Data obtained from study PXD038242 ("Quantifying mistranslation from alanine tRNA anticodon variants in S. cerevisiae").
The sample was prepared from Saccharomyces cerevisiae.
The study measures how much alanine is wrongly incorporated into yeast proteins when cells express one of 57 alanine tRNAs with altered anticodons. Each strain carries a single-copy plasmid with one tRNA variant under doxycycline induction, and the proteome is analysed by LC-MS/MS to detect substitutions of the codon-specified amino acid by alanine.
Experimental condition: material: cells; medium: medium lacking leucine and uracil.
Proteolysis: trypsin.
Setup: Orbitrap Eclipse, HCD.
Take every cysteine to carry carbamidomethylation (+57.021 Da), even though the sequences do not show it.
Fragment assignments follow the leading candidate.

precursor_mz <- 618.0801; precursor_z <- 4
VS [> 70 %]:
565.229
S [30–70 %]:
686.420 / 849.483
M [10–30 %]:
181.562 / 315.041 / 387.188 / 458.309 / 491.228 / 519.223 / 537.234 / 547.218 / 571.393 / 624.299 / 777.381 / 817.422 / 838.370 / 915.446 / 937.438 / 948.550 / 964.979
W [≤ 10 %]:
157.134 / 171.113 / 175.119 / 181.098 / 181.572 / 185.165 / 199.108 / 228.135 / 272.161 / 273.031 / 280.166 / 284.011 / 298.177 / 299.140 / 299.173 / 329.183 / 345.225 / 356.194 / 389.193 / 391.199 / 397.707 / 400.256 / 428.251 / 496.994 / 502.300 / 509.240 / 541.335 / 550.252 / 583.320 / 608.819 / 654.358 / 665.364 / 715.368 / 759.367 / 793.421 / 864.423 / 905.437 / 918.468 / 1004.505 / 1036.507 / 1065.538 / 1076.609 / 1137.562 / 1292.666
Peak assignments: 583.320 y4 | 654.358 y5 +A | 817.422 y6 +Y | 918.468 y7 +T | 1065.538 y8 +F | 1292.666 y10 +NL | 715.368 y11^2+ +H | 915.446 y15^2+ | 964.979 y16^2+ +V | 272.161 b2 +K[+42.0106]T | 329.183 b3 +G | 428.251 b4 +V | 541.335 b5 +I | 400.256 a4
Possible peptides:
1. K[+42.0106]TGVIVGEDVHNLFTYAK[+42.0106]EHK (confidence 35%)
2. something unlisted (confidence 65%)
Neutral mass: 2468.291 Da